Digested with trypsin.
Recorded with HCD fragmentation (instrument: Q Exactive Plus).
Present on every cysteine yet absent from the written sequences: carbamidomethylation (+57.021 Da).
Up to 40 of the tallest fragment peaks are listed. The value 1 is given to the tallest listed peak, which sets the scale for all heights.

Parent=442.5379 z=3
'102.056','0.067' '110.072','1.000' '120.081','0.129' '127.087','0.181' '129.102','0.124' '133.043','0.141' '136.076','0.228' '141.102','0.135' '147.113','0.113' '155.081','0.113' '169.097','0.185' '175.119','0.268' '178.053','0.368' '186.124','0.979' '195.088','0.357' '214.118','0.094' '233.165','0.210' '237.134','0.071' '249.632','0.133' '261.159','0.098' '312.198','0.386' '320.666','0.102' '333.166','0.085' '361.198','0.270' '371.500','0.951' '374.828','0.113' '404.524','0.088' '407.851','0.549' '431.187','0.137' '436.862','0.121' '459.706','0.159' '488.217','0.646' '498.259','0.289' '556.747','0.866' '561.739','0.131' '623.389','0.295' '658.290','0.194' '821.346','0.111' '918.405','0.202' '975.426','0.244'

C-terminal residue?
Arginine (R)

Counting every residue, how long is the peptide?
10 residues in total.

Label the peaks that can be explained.
y1: 175.119
y2: 361.198
y3: 498.259
y3++: 249.632
y4: 658.290
y5: 821.346
y6: 918.405
y6++: 459.706
y7: 975.426
y7++: 488.217
y8++: 556.747
y8+++: 371.500
y9+++: 404.524
b2: 214.118
b3-H2O: 333.166
a2: 186.124
p-NH3+++: 436.862
internal-GP-CO: 127.087
internal-GP: 155.081
internal-HG: 195.088
internal-VH: 237.134
immonium H: 110.072
immonium C(cam): 133.043
immonium Y: 136.076

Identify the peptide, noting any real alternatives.
1) NVHGPYCHWR [firm]